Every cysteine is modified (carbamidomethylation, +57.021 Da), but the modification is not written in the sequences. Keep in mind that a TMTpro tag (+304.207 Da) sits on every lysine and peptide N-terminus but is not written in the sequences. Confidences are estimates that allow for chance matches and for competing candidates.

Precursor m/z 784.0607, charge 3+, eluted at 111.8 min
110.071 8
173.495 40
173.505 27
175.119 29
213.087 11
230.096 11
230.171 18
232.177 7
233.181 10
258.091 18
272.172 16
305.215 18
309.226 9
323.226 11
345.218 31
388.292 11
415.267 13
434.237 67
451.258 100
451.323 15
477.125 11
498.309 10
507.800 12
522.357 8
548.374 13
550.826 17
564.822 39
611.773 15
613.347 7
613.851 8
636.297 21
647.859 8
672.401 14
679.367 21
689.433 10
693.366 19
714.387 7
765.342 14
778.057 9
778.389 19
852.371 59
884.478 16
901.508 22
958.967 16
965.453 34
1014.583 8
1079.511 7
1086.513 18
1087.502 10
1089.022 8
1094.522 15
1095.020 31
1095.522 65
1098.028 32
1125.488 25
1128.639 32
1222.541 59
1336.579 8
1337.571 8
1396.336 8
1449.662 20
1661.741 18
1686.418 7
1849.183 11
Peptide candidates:
  LRDPDINPCLSESDASTR	99%
Mods: only the fixed ones; Precursor error: +2.0 ppm; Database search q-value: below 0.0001; From protein: Coiled-coil-helix-coiled-coil-helix domain-containing protein 7 (Chchd7, Q8K2Q5); Residues: 8-25; Organism: Mus musculus; Measured neutral mass: 2349.160 Da; Order not fixed by the main ion series: L1-D3, P4-D5, S13-D14, A15-T17
Peak assignments: 175.12 (y1); 434.24 (y4); 636.30 (y6); 765.34 (y7); 852.37 (y8); 965.45 (y9); 1125.49 (y10); 1222.54 (y11); 611.77 (y11^2); 1336.58 (y12); 1449.66 (y13); 1661.74 (y15); 689.43 (b3); 345.22 (b3^2); 901.51 (b5); 451.26 (b5^2); 1014.58 (b6); 507.80 (b6^2); 1128.64 (b7); 564.82 (b7^2); 613.35 (b8^2); 693.37 (b9^2); 958.97 (b14^2); 672.40 (b3-NH3); 884.48 (b5-NH3); 778.06 (prec-H2O^3); 778.39 (prec-NH3^3); 213.09 (int. DP); 230.10 (int. PC-CO); 258.09 (int. PC); 305.22 (whole tag); 613.85 (b8^2 isotope); 1337.57 (y12 isotope)

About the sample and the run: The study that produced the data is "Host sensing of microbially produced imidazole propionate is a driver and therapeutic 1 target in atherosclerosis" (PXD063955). Species of origin: Mus musculus. Protein cleavage by trypsin. Setup: Orbitrap Fusion, HCD.